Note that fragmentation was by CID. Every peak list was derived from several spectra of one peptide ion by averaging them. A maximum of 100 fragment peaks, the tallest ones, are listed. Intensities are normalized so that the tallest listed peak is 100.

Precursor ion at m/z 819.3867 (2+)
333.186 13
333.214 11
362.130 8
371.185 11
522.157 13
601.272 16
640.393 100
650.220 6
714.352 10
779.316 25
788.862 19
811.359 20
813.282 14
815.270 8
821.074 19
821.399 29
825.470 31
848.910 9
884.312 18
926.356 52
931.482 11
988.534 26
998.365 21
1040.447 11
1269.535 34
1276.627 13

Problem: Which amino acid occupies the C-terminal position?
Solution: Lysine [K].

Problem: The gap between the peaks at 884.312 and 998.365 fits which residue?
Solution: The two peaks differ by 114.053; this matches asparagine (N), residue mass 114.043.

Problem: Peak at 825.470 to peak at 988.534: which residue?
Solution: gap=163.064; residue=tyrosine (Y); residue mass=163.063

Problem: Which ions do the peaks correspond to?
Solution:
333.21 → y3+ +SVK
640.39 → y6+ +PPI
825.47 → y8+ +AN
988.53 → y9+ +Y
1276.63 → y11+ +C(cam)Q
362.13 → b3+ +DM(ox)V
522.16 → b4+ +C(cam)
650.22 → b5+ +Q
813.28 → b6+ +Y
884.31 → b7+ +A
998.37 → b8+ +N

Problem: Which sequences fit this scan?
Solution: DM(ox)VC(cam)QYANPPISVK 0.99